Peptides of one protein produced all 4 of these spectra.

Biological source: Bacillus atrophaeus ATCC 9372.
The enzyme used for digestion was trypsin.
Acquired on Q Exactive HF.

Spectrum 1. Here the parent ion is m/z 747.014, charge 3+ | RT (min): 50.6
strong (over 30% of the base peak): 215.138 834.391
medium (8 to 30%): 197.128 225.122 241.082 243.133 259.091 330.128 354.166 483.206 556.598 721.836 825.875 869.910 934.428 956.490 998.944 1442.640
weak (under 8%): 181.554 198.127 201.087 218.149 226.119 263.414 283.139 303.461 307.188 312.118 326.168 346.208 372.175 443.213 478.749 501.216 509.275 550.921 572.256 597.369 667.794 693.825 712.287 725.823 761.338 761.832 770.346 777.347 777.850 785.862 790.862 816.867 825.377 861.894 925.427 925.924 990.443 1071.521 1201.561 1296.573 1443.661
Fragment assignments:
218.149 y2 +AK
346.208 y3 +Q
509.275 y4 +Y
956.490 y7 +YRQ
478.749 y7(2+)
1071.521 y8 +D
721.836 y12(2+)
785.862 y13(2+) +Q
834.391 y14(2+) +P
869.910 y15(2+) +A
934.428 y16(2+) +E
998.944 y17(2+) +E
243.133 b2 +EL
372.175 b3 +E
501.216 b4 +E
572.256 b5 +A
777.347 y13-NH3(2+)
825.377 y14-H2O(2+)
825.875 y14-NH3(2+)
925.427 y16-H2O(2+)
925.924 y16-NH3(2+)
990.443 y17-NH3(2+)
225.122 b2-H2O
354.166 b3-H2O
483.206 b4-H2O
215.138 a2
201.087 internal EA
226.119 internal PQ
241.082 internal EE-H2O
259.091 internal EE
283.139 internal PQG
312.118 internal EEA-H2O
330.128 internal EEA
443.213 internal LEEA
777.850 y13-NH3(2+) iso1
Plausible peptides:
#1 ELEEAPQGGQEDYRQYQAK - firm, 99%

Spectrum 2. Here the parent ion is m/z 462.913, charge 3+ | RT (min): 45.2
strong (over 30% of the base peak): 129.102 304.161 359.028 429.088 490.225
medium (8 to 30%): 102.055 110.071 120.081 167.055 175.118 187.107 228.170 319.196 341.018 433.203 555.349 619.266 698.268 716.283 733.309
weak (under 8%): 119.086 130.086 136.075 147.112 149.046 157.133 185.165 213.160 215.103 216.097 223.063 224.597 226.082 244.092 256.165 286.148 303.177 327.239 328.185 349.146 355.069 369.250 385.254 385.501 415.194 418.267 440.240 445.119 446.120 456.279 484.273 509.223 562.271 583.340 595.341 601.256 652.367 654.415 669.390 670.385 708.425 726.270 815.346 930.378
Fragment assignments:
175.118 y1 +R
304.161 y2 +E
433.203 y3 +E
490.225 y4 +G
619.266 y5 +E
733.309 y6 +N
228.170 b2 +VK
327.239 b3 +V
555.349 b5 +LD
654.415 b6 +V
286.148 y2-H2O
415.194 y3-H2O
601.256 y5-H2O
716.283 y6-NH3
815.346 y7-NH3
930.378 y8-NH3
319.196 b6-NH3(2+)
328.185 internal VLD
456.279 internal KVLD
102.055 immonium E
Plausible peptides:
#1 VKVLDVNEGEER - firm, 99%

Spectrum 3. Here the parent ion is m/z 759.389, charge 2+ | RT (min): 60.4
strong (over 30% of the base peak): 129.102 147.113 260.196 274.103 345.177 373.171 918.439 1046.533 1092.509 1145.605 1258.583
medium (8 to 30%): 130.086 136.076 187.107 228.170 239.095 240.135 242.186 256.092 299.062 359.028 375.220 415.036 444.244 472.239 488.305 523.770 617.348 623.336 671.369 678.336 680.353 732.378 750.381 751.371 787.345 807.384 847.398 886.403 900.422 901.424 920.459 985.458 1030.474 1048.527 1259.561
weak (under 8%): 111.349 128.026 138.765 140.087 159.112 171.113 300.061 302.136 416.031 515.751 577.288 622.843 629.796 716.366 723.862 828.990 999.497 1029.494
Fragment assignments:
147.113 y1 +K
260.196 y2 +L
375.220 y3 +D
488.305 y4 +L
617.348 y5 +E
732.378 y6 +D
847.398 y7 +D
918.439 y8 +A
1046.533 y9 +K
523.770 y9(2+)
1145.605 y10 +V
622.843 y11(2+) +V
680.353 y12(2+) +D
723.862 y13(2+) +S
274.103 b3 +ASD
373.171 b4 +V
472.239 b5 +V
671.369 b7 +KA
901.424 b9 +DD
1030.474 b10 +E
1258.583 b12 +LD
629.796 b12(2+)
129.102 y1-H2O
130.086 y1-NH3
242.186 y2-H2O
900.422 y8-H2O
1029.494 y9-NH3
256.092 b3-H2O
345.177 a4
444.244 a5
750.381 p-H2O(2+)
228.170 internal VK
302.136 internal SDV
Plausible peptides:
#1 ASDVVKADDELDLK - firm, 99%

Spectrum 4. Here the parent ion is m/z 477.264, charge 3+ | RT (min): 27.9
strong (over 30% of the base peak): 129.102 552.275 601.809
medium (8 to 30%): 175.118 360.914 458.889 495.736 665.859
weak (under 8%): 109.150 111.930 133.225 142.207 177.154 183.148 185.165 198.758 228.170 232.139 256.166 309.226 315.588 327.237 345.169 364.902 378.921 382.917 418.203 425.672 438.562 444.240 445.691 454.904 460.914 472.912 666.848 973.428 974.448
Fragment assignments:
175.118 y1 +R
418.203 y3 +NE
345.169 y5(2+) +RD
495.736 y8(2+) +SVD
552.275 y9(2+) +L
601.809 y10(2+) +V
665.859 y11(2+) +K
444.240 y11(3+)
228.170 b2 +VK
327.237 b3 +V
973.428 y8-NH3
309.226 b3-H2O
Plausible peptides:
#1 VKVLSVDRDNER - firm, 99%

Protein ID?
30S ribosomal protein S1 (rpsA, A0ABN3ZBF6).

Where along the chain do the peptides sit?
ASDVVKADDELDLK (57-70), VKVLSVDRDNER (239-250), VKVLDVNEGEER (325-336), ELEEAPQGGQEDYRQYQAK (343-361).

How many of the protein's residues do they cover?
The sequence coverage is 57 of 382 residues, equal to 15%.